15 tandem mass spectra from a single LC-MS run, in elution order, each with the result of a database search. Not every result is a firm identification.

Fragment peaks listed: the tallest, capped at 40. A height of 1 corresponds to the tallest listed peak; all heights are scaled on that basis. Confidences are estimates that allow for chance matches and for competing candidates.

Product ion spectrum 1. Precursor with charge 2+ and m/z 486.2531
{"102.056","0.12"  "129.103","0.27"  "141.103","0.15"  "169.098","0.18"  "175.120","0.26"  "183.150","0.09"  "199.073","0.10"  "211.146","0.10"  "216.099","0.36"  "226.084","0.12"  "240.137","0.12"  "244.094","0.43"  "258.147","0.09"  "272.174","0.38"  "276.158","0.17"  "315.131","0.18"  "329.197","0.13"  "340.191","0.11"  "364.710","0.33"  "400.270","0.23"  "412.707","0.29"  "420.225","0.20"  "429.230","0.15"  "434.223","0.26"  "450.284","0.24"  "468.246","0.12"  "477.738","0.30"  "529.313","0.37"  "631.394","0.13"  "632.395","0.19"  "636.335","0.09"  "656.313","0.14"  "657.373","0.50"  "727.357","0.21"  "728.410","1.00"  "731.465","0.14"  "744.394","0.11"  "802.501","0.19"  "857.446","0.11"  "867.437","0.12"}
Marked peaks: 175.120 y1 +R, 272.174 y2 +P, 400.270 y3 +K, 529.313 y4 +E, 657.373 y5 +Q, 728.410 y6 +A, 364.710 y6^2, 857.446 y7 +E, 429.230 y7^2, 244.094 b2 +NE, 315.131 b3 +A, 420.225 y7-18^2, 226.084 b2-18, 216.099 a2, 477.738 precursor-17^2, 240.137 EK-18 internal, 258.147 EK internal, 102.056 imm E
Sequence: NEAQEKPR - firm
Precursor mass error: +8.7 ppm
Backbone bonds with an ion: 7 of 7
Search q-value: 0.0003
Termini: one end was not made by the enzyme
Order not fixed by the main ion series: none

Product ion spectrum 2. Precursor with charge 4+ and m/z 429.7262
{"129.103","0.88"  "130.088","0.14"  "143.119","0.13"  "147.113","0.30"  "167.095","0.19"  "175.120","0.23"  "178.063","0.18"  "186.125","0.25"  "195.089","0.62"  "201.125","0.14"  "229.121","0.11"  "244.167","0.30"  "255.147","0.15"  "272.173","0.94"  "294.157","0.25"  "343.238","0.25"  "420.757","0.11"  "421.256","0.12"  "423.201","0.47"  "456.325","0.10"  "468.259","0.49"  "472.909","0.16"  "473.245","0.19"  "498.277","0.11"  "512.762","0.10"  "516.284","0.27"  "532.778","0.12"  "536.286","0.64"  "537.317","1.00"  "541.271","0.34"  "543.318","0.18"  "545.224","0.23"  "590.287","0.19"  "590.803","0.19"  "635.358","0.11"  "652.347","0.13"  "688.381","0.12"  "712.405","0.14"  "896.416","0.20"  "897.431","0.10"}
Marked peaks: 175.120 y1 +R, 272.173 y2 +P, 186.125 y3^2 +V, 537.317 y5 +PS(-h2o), 652.347 y6 +D, 896.416 y8 +ED, 512.762 y9^2 +K, 541.271 y10^2 +G, 590.803 y11^2 +V, 195.089 b2 +GH, 294.157 b3 +V, 423.201 b4 +E, 536.286 b5 +L, 635.358 b6 +V, 532.778 b10^2, 590.287 b11^2 +D, 255.147 y2-17, 167.095 a2, 201.125 VE-28 internal, 229.121 VE internal
Sequence: GHVELVGKEDDPS(-h2o)VPR - good
Precursor mass error: +6.9 ppm
Backbone bonds with an ion: 12 of 15
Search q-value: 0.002
Order not fixed by the main ion series: G1-H2, E9-D10, P12-S13

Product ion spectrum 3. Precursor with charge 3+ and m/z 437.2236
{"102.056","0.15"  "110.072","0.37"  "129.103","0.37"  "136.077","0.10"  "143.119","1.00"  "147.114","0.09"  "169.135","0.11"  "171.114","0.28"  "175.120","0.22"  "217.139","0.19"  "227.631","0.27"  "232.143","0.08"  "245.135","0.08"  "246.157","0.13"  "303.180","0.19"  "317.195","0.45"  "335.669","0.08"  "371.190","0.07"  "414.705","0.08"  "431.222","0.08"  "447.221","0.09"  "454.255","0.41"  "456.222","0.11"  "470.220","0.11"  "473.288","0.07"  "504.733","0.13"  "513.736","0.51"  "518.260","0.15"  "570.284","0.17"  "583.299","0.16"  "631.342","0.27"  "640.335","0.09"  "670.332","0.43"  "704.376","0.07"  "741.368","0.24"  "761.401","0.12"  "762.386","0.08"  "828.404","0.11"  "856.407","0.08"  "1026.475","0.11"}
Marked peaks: 175.120 y1 +R, 246.157 y2 +A, 317.195 y3 +A, 454.255 y4 +H, 227.631 y4^2, 583.299 y5 +E, 670.332 y6 +S, 335.669 y6^2, 741.368 y7 +A, 371.190 y7^2, 828.404 y8 +S, 414.705 y8^2, 456.222 y9^2 +T(-h2o), 1026.475 y10 +D, 513.736 y10^2, 570.284 y11^2 +L, 171.114 b2 +GL, 640.335 b7, 856.407 b9 +SE, 447.221 y9-18^2, 504.733 y10-18^2, 143.119 a2, 431.222 precursor-18^3, 102.056 imm E, 110.072 imm H
Sequence: GLLDT(-h2o)SASEHAAR - good
Precursor mass error: +5.1 ppm
Backbone bonds with an ion: 11 of 12
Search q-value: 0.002
Order not fixed by the main ion series: G1-L2

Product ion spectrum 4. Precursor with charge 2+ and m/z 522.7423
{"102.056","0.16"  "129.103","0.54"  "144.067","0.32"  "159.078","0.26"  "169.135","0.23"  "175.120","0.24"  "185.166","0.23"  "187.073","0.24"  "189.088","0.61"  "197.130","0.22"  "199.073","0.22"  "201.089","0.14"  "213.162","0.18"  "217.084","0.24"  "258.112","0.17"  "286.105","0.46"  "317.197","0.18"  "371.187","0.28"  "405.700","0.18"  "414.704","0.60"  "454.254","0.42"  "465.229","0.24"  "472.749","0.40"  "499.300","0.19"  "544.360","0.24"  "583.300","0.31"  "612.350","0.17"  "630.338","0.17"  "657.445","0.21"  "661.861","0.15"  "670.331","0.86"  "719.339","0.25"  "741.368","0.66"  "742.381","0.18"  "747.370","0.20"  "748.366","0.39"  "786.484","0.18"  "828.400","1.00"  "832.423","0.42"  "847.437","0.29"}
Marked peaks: 175.120 y1 +R, 317.197 y3 +AA, 454.254 y4 +H, 583.300 y5 +E, 670.331 y6 +S, 741.368 y7 +A, 371.187 y7^2, 828.400 y8 +S, 414.704 y8^2, 465.229 y9^2 +T, 217.084 b2 +DT, 405.700 y8-18^2, 199.073 b2-18, 286.105 b3-18, 189.088 a2, 159.078 SA internal, 102.056 imm E
Sequence: DTSASEHAAR - firm
Precursor mass error: +6.5 ppm
Backbone bonds with an ion: 8 of 9
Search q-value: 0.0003
Termini: one end was not made by the enzyme
Order not fixed by the main ion series: none

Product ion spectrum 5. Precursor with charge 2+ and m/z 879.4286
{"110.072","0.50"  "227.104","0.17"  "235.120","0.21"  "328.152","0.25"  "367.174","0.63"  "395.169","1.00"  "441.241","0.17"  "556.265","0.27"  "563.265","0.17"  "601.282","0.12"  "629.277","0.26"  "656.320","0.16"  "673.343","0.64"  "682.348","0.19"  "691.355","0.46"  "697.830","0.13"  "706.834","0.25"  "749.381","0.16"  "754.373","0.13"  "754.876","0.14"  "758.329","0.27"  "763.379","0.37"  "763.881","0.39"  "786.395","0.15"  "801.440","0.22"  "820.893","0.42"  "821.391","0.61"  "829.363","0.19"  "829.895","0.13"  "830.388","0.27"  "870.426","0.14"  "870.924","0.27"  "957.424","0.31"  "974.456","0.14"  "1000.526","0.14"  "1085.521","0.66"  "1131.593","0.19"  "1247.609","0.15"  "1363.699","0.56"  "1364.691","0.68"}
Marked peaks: 673.343 y6, 801.440 y7 +K, 1000.526 y9 +AQ, 1363.699 y12 +PHE, 682.348 y12^2, 786.395 y14^2 +AH, 395.169 b4, 629.277 b6 +PH, 758.329 b7 +E, 829.363 b8 +A, 957.424 b9 +Q, 1085.521 b10 +K, 656.320 b12^2 +PE, 706.834 b13^2 +T, 763.379 b14^2 +L, 820.893 b15^2 +D, 697.830 b13-18^2, 754.373 b14-18^2, 754.876 b14-17^2, 367.174 a4, 870.426 precursor-18^2, 870.924 precursor-17^2, 227.104 PE internal, 235.120 HP internal, 328.152 PET internal, 556.265 PETLD internal, 563.265 PHEAQ internal, 691.355 PHEAQK internal, 110.072 imm H, 763.881 b14^2 iso1, 821.391 b15^2 iso1, 1364.691 y12 iso1
Sequence: GEAHPHEAQKPETLDV - firm
Precursor mass error: +2.6 ppm
Backbone bonds with an ion: 11 of 15
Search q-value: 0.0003
Termini: one end was not made by the enzyme
Order not fixed by the main ion series: G1-E2, A3-H4, P5-H6, P11-E12

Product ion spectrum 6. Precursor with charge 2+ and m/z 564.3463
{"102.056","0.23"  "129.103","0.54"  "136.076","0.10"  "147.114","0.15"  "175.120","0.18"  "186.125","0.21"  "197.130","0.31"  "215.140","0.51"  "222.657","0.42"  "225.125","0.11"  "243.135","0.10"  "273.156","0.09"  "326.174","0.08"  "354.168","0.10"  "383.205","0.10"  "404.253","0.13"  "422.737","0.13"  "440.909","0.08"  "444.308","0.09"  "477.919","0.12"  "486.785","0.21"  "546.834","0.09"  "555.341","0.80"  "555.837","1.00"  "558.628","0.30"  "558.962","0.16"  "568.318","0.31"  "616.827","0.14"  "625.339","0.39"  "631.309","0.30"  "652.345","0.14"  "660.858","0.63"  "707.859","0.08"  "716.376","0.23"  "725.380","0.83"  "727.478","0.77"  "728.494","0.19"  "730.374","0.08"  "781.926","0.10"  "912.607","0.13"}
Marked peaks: 147.114 y1 +K, 404.253 y4 +SGL, 727.478 y7 +PII, 129.103 y1-18, 383.205 b4-18, 555.341 precursor-18^2, 555.837 precursor-17^2, 273.156 SGK internal
Sequence: QSGKPIISGLK - fair

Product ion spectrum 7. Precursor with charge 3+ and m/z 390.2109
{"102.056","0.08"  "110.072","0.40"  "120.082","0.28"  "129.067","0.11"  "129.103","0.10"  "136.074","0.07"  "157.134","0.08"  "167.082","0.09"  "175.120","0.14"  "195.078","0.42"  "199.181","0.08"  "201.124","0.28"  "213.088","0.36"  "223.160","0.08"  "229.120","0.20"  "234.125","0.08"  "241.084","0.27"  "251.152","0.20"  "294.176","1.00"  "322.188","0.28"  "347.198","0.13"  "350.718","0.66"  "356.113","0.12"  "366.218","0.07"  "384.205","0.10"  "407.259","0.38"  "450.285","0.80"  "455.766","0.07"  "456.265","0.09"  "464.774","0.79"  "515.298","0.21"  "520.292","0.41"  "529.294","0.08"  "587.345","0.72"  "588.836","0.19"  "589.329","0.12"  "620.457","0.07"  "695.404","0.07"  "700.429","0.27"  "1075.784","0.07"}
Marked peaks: 175.120 y1 +R, 322.188 y2 +F, 450.285 y3 +K, 587.345 y4 +H, 294.176 y4^2, 700.429 y5 +L, 350.718 y5^2, 407.259 y6^2 +L, 464.774 y7^2 +D, 520.292 y8^2 +E(-h2o), 347.198 y8^3, 241.084 b2 +EE(-h2o), 356.113 b3 +D, 455.766 y7-18^2, 456.265 y7-17^2, 102.056 a1, 213.088 a2, 384.205 precursor-18^3, 201.124 DL-28 internal, 229.120 DL internal, 251.152 LH internal, 110.072 imm H, 120.082 imm F
Sequence: EE(-h2o)DLLHKFR - tentative; EED(-h2o)LLHKFR - speculative; E(-h2o)EDLLHKFR - speculative
The doubt is over which residue is modified.

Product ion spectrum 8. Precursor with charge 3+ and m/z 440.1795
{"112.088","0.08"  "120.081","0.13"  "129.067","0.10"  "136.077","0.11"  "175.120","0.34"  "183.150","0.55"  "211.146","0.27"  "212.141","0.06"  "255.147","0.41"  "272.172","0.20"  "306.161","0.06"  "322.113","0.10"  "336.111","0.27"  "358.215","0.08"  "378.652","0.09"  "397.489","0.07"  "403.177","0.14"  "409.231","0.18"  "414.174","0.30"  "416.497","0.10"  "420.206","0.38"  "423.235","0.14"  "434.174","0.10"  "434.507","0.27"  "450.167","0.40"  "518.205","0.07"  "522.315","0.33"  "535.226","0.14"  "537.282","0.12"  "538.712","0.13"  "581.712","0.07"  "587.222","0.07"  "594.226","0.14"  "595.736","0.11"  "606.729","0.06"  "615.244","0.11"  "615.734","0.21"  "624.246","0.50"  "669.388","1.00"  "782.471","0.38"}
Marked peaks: 175.120 y1 +R, 306.161 y2 +M, 420.206 y3 +N, 535.226 y4 +D, 538.712 y8^2, 595.736 y9^2 +N, 624.246 y10^2 +G, 416.497 y10^3, 129.067 b2 +AG, 403.177 y3-17, 518.205 y4-17, 587.222 y9-17^2, 615.244 y10-18^2, 615.734 y10-17^2, 434.174 precursor-18^3, 434.507 precursor-17^3, 112.088 imm R-17, 120.081 imm F
Sequence: AGNFENLDNMR with a calcium ion in place of two protons (+37.947 Da); the site is not settled - good

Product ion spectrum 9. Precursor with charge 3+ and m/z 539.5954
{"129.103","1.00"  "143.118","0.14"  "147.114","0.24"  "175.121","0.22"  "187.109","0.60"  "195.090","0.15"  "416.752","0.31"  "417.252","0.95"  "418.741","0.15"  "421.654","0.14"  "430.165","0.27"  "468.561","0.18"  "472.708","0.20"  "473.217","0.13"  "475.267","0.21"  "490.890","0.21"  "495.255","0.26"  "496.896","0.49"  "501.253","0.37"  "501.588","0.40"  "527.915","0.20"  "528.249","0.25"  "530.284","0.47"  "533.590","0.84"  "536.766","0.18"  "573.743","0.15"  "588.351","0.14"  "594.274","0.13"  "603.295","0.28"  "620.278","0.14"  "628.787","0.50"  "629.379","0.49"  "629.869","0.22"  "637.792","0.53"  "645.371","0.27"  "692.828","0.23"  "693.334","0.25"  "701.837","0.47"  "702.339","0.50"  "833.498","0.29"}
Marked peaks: 147.114 y1 +K, 475.267 y4 +GDR, 588.351 y5 +L, 645.371 y6 +G, 536.766 y9^2 +FE(ca)L, 594.274 y10^2 +D, 637.792 y11^2 +S, 701.837 y12^2 +K, 501.253 y13^3 +V, 430.165 b7^2, 129.103 y1-18, 528.249 y9-17^2, 628.787 y11-18^2, 692.828 y12-18^2, 693.334 y12-17^2, 421.654 b7-17^2, 187.109 a2, 533.590 precursor-18^3, 501.588 y13^3 iso1, 702.339 y12^2 iso1
Sequence: DVKSDFELGLGDRK with a calcium ion in place of two protons (+37.947 Da) (unlocalised) - good

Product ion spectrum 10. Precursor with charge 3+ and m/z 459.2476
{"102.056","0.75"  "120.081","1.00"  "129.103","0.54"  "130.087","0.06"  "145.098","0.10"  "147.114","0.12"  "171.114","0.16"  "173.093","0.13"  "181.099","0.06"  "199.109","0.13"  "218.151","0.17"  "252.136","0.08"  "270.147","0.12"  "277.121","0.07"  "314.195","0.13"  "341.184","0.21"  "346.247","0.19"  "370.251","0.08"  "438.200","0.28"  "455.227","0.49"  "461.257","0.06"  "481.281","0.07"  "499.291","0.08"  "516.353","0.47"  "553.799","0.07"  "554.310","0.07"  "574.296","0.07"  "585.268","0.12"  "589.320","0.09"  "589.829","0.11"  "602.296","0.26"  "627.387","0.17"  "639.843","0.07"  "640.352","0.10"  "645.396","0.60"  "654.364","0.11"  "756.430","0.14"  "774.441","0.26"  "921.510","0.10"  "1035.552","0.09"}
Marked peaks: 147.114 y1 +K, 218.151 y2 +A, 346.247 y3 +K, 516.353 y5 +GL, 645.396 y6 +E, 774.441 y7 +E, 921.510 y8 +F, 461.257 y8^2, 1035.552 y9 +N, 553.799 y10^2 +A, 589.320 y11^2 +A, 639.843 y12^2 +T, 199.109 b2 +PT, 270.147 b3 +A, 341.184 b4 +A, 455.227 b5 +N, 602.296 b6 +F, 129.103 y1-18, 130.087 y1-17, 627.387 y6-18, 314.195 y6-18^2, 756.430 y7-18, 181.099 b2-18, 252.136 b3-18, 438.200 b5-17, 585.268 b6-17, 171.114 a2, 145.098 TA-28 internal, 173.093 TA internal, 277.121 FE internal, 102.056 imm E, 120.081 imm F
Sequence: PTAANFEEGLKAK - firm
Precursor mass error: +4.8 ppm
Backbone bonds with an ion: 11 of 12
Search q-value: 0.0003
Termini: one end was not made by the enzyme
Order not fixed by the main ion series: G9-L10

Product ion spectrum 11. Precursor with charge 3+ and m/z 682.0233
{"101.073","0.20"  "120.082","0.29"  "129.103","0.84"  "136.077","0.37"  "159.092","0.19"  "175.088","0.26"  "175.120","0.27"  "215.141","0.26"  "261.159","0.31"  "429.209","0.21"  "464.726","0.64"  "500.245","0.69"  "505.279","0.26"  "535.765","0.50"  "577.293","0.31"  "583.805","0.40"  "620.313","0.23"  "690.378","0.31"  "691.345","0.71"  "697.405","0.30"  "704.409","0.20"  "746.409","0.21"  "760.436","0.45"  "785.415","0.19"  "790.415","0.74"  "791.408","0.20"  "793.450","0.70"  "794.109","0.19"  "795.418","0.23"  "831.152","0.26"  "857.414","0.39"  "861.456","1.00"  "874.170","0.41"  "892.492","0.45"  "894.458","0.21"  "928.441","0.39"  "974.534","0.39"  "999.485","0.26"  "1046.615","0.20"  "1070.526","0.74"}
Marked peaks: 261.159 y2 +NK, 505.279 y4 +LM, 620.313 y5 +D, 691.345 y6 +A, 790.415 y7 +V, 861.456 y8 +A, 974.534 y9 +I, 795.418 y16^2, 857.414 b8, 429.209 b8^2, 928.441 b9 +A, 464.726 b9^2, 999.485 b10 +A, 500.245 b10^2, 1070.526 b11 +A, 535.765 b11^2, 129.103 y1-18
Sequence: KNPDTDSVAAAIAVADLMNK - firm
Precursor mass error: +8.5 ppm
Backbone bonds with an ion: 11 of 19
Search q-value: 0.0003
Termini: one end was not made by the enzyme
Order not fixed by the main ion series: K1-D4, T5-V8, L17-M18, N19-K20

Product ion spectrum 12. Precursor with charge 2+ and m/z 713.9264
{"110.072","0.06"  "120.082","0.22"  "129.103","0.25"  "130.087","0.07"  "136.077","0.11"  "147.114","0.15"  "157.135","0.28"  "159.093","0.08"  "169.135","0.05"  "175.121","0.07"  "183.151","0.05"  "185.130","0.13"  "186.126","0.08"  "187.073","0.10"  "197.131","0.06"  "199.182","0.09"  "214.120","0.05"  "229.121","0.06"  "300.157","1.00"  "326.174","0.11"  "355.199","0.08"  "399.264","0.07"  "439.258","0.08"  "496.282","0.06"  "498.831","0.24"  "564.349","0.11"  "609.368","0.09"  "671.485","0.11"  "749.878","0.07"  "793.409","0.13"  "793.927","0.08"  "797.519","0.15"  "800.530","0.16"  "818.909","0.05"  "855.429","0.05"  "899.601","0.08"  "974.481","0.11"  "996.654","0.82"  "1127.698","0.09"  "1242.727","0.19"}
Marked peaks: 147.114 y1 +K, 671.485 y6, 800.530 y7 +E, 899.601 y8 +V, 996.654 y9 +P, 498.831 y9^2, 1127.698 y10 +M, 564.349 y10^2, 1242.727 y11 +D, 185.130 b2 +AL, 300.157 b3 +D, 129.103 y1-18, 130.087 y1-17, 157.135 a2, 169.135 PV-28 internal, 187.073 EG internal, 197.131 PV internal, 229.121 LD internal, 326.174 PVE internal, 496.282 PVEGL internal, 609.368 PVEGLI internal
Sequence: ALDMPVEGLIIKK - firm
Precursor mass error: +8.2 ppm
Backbone bonds with an ion: 7 of 12
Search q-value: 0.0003
Termini: one end was not made by the enzyme
Order not fixed by the main ion series: A1-L2, G8-K12

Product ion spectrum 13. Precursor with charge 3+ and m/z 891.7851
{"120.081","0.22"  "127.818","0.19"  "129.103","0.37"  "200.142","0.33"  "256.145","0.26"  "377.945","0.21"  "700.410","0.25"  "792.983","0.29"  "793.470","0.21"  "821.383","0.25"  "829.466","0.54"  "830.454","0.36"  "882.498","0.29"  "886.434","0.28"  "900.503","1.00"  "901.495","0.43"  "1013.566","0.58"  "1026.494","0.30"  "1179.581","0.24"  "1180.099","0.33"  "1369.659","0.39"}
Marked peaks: 700.410 y6, 829.466 y7 +E, 900.503 y8 +A, 1013.566 y9 +L, 1179.581 y21^2, 821.383 b14-18^2, 120.081 imm F
Sequence: QWFAWRDPEDSGALLAENQAIVR as its M+1 isotope - tentative

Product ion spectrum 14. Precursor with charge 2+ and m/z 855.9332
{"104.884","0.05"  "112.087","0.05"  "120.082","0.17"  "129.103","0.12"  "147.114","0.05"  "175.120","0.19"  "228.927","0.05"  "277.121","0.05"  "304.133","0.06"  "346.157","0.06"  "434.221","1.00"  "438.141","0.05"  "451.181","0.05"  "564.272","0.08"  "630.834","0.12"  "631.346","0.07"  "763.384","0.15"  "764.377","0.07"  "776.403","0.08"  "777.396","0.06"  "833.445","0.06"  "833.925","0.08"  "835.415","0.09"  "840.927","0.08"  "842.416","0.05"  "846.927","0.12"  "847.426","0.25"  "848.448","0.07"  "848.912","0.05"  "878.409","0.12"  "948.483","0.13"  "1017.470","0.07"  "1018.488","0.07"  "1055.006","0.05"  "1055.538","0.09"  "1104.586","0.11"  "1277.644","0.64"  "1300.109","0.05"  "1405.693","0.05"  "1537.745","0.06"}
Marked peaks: 175.120 y1 +R, 434.221 y4 +AGM, 763.384 y7 +LTD, 878.409 y8 +D, 630.834 y11^2 +LIR, 451.181 b4, 564.272 b5 +L, 833.445 b7 +IR, 948.483 b8 +D, 1277.644 b11 +LTD, 1405.693 b13 +AG, 346.157 y3-17, 1017.470 y9-17, 304.133 b3-18, 846.927 precursor-18^2, 847.426 precursor-17^2, 277.121 FE internal, 112.087 imm R-17, 120.082 imm F
Sequence: SSFELIRDLTDAGMR - firm
Precursor mass error: +6.5 ppm
Backbone bonds with an ion: 7 of 14
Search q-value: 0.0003
Termini: one end was not made by the enzyme
Order not fixed by the main ion series: S1-E4, I6-R7, L9-D11, A12-G13

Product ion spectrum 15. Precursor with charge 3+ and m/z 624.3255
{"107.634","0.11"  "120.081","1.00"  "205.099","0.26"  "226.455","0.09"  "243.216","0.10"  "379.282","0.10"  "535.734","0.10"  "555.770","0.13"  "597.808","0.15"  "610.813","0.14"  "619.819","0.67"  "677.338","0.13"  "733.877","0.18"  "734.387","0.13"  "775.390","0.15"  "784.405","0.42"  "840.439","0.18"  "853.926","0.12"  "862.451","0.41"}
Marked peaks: 619.819 y12^2, 677.338 y13^2 +D, 733.877 y14^2 +L, 784.405 y15^2 +T, 862.451 y17^2 +GV, 205.099 b2 +FG, 610.813 y12-18^2, 775.390 y15-18^2, 120.081 imm F
Sequence: FGVTLDPATEVVSLIGSK, carrying a calcium ion in place of two protons (+37.947 Da) at an undetermined site - tentative

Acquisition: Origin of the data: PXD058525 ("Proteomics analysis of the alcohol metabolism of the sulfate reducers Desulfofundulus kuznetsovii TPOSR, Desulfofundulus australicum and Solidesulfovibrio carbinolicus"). Sample details: material: cells; genotype: wild type; treatment: electron donor: ethanol; dose: 20 mM; medium: sulfate basal medium with cobalt and vitamin B12; time: mid-exponential phase. Digestion was done with trypsin. Which instrument and fragmentation? Orbitrap Exploris 480 and HCD.